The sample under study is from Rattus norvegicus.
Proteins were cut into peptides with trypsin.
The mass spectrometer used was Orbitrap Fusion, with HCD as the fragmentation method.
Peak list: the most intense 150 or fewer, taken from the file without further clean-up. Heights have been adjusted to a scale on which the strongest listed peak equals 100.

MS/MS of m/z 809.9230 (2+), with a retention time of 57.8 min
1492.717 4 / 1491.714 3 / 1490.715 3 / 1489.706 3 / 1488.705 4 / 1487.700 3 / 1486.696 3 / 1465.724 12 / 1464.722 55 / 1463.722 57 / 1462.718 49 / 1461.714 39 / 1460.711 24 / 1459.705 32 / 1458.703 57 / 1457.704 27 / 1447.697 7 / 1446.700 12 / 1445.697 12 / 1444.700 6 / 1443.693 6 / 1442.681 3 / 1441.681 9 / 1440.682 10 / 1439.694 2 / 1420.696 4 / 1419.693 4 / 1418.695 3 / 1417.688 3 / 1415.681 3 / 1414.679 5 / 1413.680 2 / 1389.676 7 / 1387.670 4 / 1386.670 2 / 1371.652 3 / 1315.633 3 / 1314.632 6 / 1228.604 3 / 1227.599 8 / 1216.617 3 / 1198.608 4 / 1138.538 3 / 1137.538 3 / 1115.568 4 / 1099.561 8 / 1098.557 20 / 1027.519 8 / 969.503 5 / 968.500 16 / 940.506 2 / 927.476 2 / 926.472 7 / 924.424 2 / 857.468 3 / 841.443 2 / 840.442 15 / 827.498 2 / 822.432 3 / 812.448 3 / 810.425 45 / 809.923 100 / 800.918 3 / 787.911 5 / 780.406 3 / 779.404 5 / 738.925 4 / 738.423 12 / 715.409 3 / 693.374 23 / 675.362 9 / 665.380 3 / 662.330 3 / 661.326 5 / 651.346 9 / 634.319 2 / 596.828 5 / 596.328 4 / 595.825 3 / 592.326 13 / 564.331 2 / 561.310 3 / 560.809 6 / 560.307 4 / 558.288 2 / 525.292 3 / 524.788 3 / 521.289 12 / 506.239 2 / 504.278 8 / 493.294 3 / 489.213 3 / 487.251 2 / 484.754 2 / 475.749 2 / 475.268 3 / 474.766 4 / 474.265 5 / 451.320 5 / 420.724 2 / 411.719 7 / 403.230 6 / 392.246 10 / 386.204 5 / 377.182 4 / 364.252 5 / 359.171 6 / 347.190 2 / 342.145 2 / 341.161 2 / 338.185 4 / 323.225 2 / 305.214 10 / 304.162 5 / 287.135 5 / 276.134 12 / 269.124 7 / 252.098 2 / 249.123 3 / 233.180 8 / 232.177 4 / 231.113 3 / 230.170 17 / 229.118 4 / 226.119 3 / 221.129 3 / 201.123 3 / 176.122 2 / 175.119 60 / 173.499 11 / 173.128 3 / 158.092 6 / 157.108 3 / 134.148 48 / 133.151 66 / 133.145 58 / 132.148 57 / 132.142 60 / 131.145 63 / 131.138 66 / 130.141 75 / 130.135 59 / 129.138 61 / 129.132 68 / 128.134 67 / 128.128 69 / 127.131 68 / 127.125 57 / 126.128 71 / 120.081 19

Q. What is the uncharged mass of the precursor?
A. Neutral mass = 2 × (m/z − 1.00728) = 1617.831 Da.

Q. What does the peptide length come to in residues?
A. 11 amino acid residues.

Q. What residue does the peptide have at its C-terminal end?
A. R, that is, arginine.

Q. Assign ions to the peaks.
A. 175.119 = y1 +R, 304.162 = y2 +E, 403.230 = y3 +V, 504.278 = y4 +T, 651.346 = y5 +F, 779.404 = y6 +Q, 926.472 = y7 +F, 1027.519 = y8 +T, 1098.557 = y9 +A, 1227.599 = y10 +E, 392.246 = b1 +(+304.21)-S, 521.289 = b2 +E, 592.326 = b3 +A, 693.374 = b4 +T, 840.442 = b5 +F, 968.500 = b6 +Q, 1115.568 = b7 +F, 1216.617 = b8 +T, 157.108 = y1-H2O, 158.092 = y1-NH3, 287.135 = y2-NH3, 386.204 = y3-NH3, 487.251 = y4-NH3, 634.319 = y5-NH3, 675.362 = b4-H2O, 822.432 = b5-H2O, 1198.608 = b8-H2O, 364.252 = a1, 493.294 = a2, 564.331 = a3, 665.380 = a4, 812.448 = a5, 940.506 = a6, 800.918 = prec-H2O^2+, 809.923 = prec^2+, 359.171 = internal TFQ-H2O, 377.182 = internal TFQ, 120.081 = F immonium, 305.214 = whole tag, 126.128 = reporter, 127.125 = reporter, 127.131 = reporter, 128.128 = reporter, 128.134 = reporter, 129.132 = reporter, 129.138 = reporter, 130.135 = reporter, 130.141 = reporter, 131.138 = reporter, 131.145 = reporter, 132.142 = reporter, 132.148 = reporter, 133.145 = reporter, 133.151 = reporter, 134.148 = reporter, 176.122 = y1 13C, 780.406 = y6 13C, 810.425 = prec^2+ 13C, 841.443 = b5 13C, 927.476 = y7 13C, 969.503 = b6 13C, 1099.561 = y9 13C, 1228.604 = y10 13C

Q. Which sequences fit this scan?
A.
- (+304.21)-SEATFQFTVER 99%

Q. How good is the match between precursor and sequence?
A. That is an error of -0.5 ppm, since the calculated m/z is 809.9234.

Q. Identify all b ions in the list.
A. b1, b2, b3, b4, b5, b6, b7 and b8.

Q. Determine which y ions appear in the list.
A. y1, y2, y3, y4, y5, y6, y7, y8, y9 and y10.

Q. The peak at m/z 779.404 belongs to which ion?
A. It is y6 at m/z 779.404: the last 6 residues (QFTVER), charge 1+.